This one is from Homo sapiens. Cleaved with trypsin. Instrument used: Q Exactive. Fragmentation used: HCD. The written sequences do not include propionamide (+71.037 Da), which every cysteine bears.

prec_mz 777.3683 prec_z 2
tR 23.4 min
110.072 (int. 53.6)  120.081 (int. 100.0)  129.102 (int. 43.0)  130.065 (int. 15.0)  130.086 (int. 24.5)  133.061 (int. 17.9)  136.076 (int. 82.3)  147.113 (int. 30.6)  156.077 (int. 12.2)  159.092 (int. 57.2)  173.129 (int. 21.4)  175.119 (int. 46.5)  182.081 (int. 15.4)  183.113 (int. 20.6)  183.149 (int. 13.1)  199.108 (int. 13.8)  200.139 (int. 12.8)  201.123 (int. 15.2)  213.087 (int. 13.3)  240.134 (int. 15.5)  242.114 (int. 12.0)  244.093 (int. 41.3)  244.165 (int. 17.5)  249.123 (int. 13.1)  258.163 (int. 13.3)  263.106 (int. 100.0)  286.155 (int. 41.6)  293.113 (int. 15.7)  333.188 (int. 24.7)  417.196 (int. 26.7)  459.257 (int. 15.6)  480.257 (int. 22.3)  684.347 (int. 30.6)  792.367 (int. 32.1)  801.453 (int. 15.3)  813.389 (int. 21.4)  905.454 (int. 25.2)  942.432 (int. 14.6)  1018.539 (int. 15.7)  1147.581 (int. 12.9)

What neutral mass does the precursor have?
Subtract 1.00728 from the m/z and multiply the result by 2: 1552.722 Da.

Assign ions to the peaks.
175.119 (y1) | 792.367 (y6) | 905.454 (y7) | 1018.539 (y8) | 1147.581 (y9) | 244.093 (b2) | 136.076 (Y immonium)

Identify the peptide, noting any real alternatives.
- DQYELLCLDNTR (prob. 0.99)